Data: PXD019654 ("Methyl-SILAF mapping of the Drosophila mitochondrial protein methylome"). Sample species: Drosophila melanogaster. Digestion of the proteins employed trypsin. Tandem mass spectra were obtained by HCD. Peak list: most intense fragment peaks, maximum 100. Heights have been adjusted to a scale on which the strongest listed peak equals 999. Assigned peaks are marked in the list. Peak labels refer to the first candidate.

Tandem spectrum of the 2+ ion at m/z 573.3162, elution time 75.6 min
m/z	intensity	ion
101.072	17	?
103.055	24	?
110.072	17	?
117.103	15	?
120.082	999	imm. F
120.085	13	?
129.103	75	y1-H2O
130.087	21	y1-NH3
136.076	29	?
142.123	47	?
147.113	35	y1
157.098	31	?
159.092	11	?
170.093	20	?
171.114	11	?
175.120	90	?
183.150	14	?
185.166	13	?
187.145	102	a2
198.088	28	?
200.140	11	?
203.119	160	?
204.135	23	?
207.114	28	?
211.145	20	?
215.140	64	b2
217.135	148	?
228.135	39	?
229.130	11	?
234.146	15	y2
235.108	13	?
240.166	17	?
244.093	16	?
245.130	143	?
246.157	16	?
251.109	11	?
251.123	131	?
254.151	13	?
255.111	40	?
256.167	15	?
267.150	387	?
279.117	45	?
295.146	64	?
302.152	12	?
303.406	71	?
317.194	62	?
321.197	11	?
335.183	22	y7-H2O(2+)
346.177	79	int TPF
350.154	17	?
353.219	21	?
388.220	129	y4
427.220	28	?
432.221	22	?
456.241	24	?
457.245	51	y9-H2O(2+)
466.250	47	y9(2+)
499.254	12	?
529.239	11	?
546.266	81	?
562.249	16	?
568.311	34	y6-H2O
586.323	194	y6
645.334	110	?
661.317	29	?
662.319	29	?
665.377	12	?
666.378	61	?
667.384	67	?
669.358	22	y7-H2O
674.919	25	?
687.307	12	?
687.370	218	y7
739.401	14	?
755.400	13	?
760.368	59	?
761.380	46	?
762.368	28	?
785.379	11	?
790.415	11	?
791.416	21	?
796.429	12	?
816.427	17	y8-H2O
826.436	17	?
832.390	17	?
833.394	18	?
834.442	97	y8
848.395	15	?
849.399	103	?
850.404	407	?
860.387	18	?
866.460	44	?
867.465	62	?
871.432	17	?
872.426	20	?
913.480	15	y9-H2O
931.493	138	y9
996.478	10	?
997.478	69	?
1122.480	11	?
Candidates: {"ITPFTPTPGSK": 0.99}
Modifications: none; Precursor mass error: +4.4 ppm; Explained intensity: 40%; Precursor neutral mass: 1144.618 Da; Order taken from the database: I1-T2, P6-T7, P8-G9